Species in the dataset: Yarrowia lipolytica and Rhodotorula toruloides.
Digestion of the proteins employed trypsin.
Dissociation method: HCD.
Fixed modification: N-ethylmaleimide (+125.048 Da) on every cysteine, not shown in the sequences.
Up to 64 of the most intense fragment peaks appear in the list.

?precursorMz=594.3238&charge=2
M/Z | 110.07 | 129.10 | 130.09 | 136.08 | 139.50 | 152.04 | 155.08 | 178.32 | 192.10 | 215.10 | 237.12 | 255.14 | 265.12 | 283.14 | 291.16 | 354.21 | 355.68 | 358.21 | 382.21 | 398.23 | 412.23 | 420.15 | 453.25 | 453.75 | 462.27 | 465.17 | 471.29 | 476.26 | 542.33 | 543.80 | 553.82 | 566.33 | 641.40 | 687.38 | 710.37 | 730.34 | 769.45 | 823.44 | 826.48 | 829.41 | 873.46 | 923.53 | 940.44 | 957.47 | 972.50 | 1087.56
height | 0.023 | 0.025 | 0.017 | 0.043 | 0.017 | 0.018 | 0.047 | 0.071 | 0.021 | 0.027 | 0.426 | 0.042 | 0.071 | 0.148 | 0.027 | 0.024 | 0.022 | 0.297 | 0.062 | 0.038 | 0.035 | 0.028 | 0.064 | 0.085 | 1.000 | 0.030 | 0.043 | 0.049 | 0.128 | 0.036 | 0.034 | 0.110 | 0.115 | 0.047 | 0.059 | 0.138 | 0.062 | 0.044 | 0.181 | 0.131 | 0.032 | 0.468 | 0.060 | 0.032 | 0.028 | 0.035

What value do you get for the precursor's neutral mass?
1186.633 Da. Working: subtract the proton mass 1.00728 from the m/z, then multiply by 2.

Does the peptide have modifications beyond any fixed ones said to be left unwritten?
Nope.

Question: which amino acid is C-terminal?
It is lysine (K).

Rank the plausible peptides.
  TYPGQVALPGGK, probability 99%

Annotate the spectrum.
129.10 y1-H2O+, 130.09 y1-NH3+, 136.08 imm. Y, 155.08 int(PG), 237.12 a2+, 265.12 b2+, 283.14 int(PGQ), 358.21 y4+, 382.21 int(PGQV), 453.75 y10-NH3++, 462.27 y10++, 471.29 y5+, 542.33 y6+, 543.80 y11++, 566.33 int(PGQVAL), 641.40 y7+, 769.45 y8+, 826.48 y9+, 923.53 y10+

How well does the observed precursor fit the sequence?
From the calculated m/z, 594.3246, an error of -1.3 ppm follows.